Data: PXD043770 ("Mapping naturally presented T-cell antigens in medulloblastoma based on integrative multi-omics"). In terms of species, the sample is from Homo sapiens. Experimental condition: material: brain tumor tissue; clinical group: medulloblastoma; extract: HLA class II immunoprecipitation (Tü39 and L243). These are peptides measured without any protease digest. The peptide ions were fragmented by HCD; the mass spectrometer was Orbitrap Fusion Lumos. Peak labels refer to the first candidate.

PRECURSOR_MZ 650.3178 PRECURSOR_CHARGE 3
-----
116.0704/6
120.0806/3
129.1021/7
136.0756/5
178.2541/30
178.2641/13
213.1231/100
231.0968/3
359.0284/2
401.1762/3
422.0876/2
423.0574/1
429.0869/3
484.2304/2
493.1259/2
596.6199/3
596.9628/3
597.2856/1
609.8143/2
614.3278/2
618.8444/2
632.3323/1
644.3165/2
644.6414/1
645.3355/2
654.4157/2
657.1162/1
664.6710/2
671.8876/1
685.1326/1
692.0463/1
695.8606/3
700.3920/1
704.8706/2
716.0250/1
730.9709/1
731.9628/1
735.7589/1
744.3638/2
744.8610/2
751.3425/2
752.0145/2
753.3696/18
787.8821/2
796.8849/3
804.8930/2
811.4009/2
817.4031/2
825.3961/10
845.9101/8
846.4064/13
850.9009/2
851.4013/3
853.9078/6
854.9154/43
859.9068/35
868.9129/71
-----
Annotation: 116.0704 y1, 136.0756 immonium Y, 213.1231 y2, 401.1762 b3, 609.8143 b10 2+, 644.3165 precursor-H2O 3+, 644.6414 precursor-NH3 3+, 645.3355 b11 2+, 695.8606 b12 2+, 744.3638 b13-H2O 2+, 744.8610 b13-NH3 2+, 753.3696 b13 2+, 787.8821 b14-H2O 2+, 796.8849 b14 2+, 825.3961 b15 2+, 859.9068 b16-H2O 2+, 868.9129 b16 2+
Putative peptide: ERDAYNLRVTATDSGSPP, probability 99%
Modified residues: none; Theoretical neutral mass: 1947.9286 Da; Backbone bonds with an ion: 9 of 17; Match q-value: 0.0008; From protein: Protocadherin-16 (DCHS1, Q96JQ0); Location: 434-451; Measured neutral mass: 1947.932 Da